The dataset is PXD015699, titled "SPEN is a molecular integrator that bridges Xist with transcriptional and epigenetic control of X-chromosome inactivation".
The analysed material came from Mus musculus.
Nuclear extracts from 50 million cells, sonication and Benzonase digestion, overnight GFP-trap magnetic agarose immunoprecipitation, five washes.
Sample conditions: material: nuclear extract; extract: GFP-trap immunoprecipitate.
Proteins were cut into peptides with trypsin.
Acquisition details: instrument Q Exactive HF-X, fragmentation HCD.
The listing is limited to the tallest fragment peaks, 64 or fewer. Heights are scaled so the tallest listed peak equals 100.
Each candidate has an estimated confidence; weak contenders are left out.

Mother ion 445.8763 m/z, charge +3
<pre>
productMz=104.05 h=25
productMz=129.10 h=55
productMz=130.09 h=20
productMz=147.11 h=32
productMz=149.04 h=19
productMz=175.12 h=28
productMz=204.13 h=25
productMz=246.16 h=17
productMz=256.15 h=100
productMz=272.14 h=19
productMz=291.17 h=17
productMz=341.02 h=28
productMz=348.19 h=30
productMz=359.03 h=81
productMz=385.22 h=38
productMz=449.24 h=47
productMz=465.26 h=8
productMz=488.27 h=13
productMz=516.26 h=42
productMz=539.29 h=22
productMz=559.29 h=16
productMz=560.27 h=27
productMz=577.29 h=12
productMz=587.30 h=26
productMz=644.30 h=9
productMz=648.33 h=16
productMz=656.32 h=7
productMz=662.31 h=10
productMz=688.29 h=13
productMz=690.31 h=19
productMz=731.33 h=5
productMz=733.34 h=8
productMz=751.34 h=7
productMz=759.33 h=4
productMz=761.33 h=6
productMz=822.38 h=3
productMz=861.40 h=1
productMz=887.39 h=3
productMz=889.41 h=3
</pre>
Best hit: no peptide assigned